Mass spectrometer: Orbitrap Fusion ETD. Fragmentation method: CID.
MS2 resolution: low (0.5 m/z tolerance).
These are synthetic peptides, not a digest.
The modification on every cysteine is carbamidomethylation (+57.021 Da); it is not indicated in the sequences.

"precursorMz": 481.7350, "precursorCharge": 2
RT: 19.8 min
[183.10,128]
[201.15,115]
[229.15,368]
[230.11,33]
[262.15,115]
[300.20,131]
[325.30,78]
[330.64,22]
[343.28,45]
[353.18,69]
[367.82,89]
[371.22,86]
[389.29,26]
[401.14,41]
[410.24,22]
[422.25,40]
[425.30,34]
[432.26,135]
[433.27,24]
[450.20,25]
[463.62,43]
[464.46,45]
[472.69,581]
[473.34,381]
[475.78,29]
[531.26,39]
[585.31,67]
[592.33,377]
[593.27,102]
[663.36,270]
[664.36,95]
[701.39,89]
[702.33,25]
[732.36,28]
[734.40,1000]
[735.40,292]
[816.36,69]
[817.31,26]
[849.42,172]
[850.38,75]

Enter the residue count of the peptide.
Its length is 9 residues.

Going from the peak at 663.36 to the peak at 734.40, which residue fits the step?
The gap comes to 71.04. The residue that fits is alanine (A), residue mass 71.04.

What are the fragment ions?
  262.15 y2
  432.26 y4
  592.33 y5
  663.36 y6
  734.40 y7
  367.82 y7^2
  849.42 y8
  425.30 y8^2
  229.15 b2
  300.20 b3
  371.22 b4
  531.26 b5
  701.39 b7
  816.36 b8
  353.18 b4-H2O
  201.15 a2
  343.28 a4
  472.69 parent-H2O^2
  433.27 y4 M+1
  593.27 y5 M+1
  664.36 y6 M+1
  702.33 b7 M+1
  735.40 y7 M+1
  817.31 b8 M+1
  850.38 y8 M+1

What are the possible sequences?
LDAACGIDK
Assignment confidence: 0.99
Next best: n/a

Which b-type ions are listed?
b2, b3, b4, b5, b7 and b8.

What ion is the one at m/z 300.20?
That peak, m/z 300.20, is b3: the first 3 residues (LDA), charge 1+.

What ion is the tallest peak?
m/z: 734.40 | Ion: y7 | Description: the last 7 residues (AACGIDK), charge 1+